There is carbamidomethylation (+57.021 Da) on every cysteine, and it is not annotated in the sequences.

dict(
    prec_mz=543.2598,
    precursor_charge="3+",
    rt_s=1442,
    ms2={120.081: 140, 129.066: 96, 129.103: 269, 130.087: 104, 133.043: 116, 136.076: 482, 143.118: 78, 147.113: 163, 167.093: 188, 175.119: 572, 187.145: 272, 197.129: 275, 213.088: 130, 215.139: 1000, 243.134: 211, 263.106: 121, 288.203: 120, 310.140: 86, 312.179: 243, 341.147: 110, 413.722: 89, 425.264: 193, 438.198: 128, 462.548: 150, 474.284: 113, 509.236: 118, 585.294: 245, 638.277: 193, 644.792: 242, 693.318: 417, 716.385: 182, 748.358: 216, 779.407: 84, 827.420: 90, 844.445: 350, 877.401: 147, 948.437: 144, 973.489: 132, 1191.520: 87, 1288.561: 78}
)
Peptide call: ELPPDQAEYCIHR, probability 99%
Modified residues: only the fixed ones; Formula: C70H106N20O23S; Bond coverage: 10 of 12; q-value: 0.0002; Measured neutral mass: 1626.758 Da; Stretches of unproven order: E1-L2, D5-Q6
Fragment matches: immonium C(cam) (133.043); immonium Y (136.076); y1 (175.119); int(PD) (213.088); a2 (215.139); b2 (243.134); int(PPD) (310.140); y2 (312.179); int(PDQ) (341.147); y3 (425.264); int(PPDQ) (438.198); y11+++ (462.548); int(PPDQA) (509.236); y4 (585.294); int(PPDQAE) (638.277); y10++ (644.792); y11++ (693.318); y5 (748.358); y6 (877.401); y7 (948.437); y9 (1191.520)

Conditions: The protein sample was treated with trypsin for digestion. Acquired on Q Exactive HF.